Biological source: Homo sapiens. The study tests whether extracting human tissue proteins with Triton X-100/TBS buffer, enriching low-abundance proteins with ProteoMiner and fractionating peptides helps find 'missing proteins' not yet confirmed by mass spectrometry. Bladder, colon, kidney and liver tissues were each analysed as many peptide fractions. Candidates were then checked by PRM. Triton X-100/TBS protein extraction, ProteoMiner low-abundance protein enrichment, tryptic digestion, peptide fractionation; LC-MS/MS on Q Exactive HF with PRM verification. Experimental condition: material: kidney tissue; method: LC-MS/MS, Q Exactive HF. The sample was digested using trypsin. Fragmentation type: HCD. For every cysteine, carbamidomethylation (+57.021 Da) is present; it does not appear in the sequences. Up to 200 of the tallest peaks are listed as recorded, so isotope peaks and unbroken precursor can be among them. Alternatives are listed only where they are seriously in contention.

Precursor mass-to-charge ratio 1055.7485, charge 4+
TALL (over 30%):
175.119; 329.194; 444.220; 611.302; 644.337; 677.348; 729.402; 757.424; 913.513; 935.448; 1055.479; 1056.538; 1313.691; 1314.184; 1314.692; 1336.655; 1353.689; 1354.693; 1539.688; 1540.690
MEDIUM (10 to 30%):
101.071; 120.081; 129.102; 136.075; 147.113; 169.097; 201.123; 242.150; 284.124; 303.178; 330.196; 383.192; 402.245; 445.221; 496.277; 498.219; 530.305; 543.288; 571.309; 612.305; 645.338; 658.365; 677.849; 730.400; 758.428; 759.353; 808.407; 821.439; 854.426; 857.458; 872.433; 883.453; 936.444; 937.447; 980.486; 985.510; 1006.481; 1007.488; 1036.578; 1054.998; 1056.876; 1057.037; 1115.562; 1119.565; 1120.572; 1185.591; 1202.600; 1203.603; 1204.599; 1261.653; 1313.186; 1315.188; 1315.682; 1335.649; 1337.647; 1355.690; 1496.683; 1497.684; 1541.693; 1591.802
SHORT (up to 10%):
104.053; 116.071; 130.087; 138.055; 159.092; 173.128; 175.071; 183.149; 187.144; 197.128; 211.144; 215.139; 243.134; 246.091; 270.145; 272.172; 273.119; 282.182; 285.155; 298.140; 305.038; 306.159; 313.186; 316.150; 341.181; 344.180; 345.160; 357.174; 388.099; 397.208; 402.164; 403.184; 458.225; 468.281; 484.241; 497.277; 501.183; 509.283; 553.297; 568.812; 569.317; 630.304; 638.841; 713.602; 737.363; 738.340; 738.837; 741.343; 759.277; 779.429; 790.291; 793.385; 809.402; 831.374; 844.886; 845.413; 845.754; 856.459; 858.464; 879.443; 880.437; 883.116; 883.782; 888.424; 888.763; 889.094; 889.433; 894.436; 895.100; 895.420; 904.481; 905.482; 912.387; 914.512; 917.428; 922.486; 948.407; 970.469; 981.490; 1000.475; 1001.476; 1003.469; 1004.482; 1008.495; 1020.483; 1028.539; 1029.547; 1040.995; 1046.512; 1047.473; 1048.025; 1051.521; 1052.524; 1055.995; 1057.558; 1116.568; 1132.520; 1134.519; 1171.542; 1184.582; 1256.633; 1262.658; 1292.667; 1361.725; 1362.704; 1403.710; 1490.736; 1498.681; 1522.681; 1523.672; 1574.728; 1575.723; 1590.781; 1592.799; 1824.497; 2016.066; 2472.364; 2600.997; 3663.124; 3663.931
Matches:
#1 SLDSVQELMESGQAVGGMVTTTTDWNQPAEAQQAQQVQR at M+1: 90%
Modifications: none | Calculated mass: 4217.9594 Da | Intensity explained: 26% | Bond coverage: 20 of 38 | From protein: Bridge-like lipid transfer protein family member 2 (BLTP2, Q14667) | Taxon: Homo sapiens | Precursor neutral mass: 4218.965 Da (M+1 peak)
Fragment matches:
175.12 → y_1
303.18 → y_2
402.25 → y_3
530.31 → y_4
658.37 → y_5
729.40 → y_6
857.46 → y_7
985.51 → y_8
1185.59 → y_10
1256.63 → y_11
1353.69 → y_12
677.35 → y_12^2
201.12 → b_2
316.15 → b_3
403.18 → b_4
630.30 → b_6
759.35 → b_7
872.43 → b_8
1003.47 → b_9
1132.52 → b_10
1574.73 → b_15
1336.66 → y_12-NH3
1041.00 → y_18-H2O^2
298.14 → b_3-H2O
484.24 → b_5-H2O
741.34 → b_7-H2O
854.43 → b_8-H2O
173.13 → a_2
246.09 → internal GGM
273.12 → internal SGQ
285.16 → internal AVGG
345.16 → internal VGGM
357.17 → internal VQE
402.16 → internal ESGQ
101.07 → imm(Q)
104.05 → imm(M)
159.09 → imm(W)
677.85 → y_12^2 isotope
730.40 → y_6 isotope
858.46 → y_7 isotope
1337.65 → y_12-NH3 isotope
1354.69 → y_12 isotope
1355.69 → y_12 2nd isotope
1575.72 → b_15 isotope